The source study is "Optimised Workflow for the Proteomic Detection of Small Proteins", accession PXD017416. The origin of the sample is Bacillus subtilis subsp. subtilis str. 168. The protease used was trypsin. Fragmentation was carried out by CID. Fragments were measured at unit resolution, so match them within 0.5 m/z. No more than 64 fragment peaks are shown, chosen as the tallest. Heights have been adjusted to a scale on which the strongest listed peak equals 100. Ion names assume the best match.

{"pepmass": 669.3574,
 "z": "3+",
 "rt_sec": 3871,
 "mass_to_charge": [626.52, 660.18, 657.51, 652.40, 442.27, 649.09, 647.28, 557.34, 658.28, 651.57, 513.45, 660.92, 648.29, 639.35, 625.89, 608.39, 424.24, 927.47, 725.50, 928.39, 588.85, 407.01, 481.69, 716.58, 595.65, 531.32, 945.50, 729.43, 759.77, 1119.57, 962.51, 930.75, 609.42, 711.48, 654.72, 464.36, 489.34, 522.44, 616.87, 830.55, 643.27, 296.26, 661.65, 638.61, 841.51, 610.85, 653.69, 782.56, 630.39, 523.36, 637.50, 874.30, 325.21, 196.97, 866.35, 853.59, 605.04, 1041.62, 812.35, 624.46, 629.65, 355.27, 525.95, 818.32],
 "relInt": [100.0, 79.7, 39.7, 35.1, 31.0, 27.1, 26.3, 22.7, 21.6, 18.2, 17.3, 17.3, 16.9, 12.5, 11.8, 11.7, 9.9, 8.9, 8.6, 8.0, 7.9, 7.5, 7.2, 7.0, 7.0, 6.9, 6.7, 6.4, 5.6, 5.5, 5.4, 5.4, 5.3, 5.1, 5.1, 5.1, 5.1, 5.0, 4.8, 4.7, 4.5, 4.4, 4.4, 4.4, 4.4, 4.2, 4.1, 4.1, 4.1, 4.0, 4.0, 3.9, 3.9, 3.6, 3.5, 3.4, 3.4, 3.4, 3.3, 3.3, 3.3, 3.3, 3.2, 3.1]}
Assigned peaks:
- y5, 557.34
- y7 +AT, 729.43
- y8 +T, 830.55
- y11++ +K[Carbamyl]VD, 608.39
- y17+++, 626.52
- b3 +KLL, 355.27
- b8, 962.51
- b9++ +V, 531.32
- b10++ +D, 588.85
- b11++ +T, 639.35
- b13++ +AT, 725.50
- y4-H2O, 442.27
- y7-H2O, 711.48
- y9-H2O, 927.47
Interpretation: KLLDGTYK[Carbamyl]VDTATPANQK (confidence 65%); [Carbamyl]-KLLDGTYKVDTATPANQK (confidence 15%); K[Carbamyl]LLDGTYKVDTATPANQK (confidence 5%)
Protein's organism: Bacillus subtilis